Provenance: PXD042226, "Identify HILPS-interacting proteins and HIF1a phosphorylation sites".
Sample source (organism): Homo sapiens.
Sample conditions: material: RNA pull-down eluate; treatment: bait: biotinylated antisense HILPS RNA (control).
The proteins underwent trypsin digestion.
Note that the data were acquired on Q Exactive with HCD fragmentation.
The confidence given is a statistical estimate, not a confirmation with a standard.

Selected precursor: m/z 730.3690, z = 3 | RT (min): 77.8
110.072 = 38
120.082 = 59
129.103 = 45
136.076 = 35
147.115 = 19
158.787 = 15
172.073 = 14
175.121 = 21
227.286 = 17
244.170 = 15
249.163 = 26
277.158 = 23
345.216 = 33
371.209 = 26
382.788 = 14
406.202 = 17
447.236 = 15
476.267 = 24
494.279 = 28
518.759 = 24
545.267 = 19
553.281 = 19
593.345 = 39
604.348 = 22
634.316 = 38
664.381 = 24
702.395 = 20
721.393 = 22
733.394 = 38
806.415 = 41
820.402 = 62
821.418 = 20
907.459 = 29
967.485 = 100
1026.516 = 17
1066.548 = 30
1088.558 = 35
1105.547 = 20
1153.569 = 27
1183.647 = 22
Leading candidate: [+57.0215]-VHTVVASNNGSVFSVEVDGSK
How sure: 0.30
Alternative assignments: VH[+57.0215]TVVASNNGSVFSVEVDGSK, 0.10
The doubt is over which residue is modified.
Assigned peaks (top candidate):
- 147.115: y1+
- 406.202: y4+
- 634.316: y6+
- 820.402: y8+
- 967.485: y9+
- 1066.548: y10+
- 1153.569: y11+
- 494.279: b4+
- 593.345: b5+
- 664.381: b6+
- 518.759: b10++
- 476.267: b4-H2O+
- 733.394: b7-H2O+
- 1105.547: b11-H2O+
- 553.281: b11-H2O++
- 129.103: a1+
- 172.073: int NG
- 110.072: Imm-H
- 120.082: Imm-F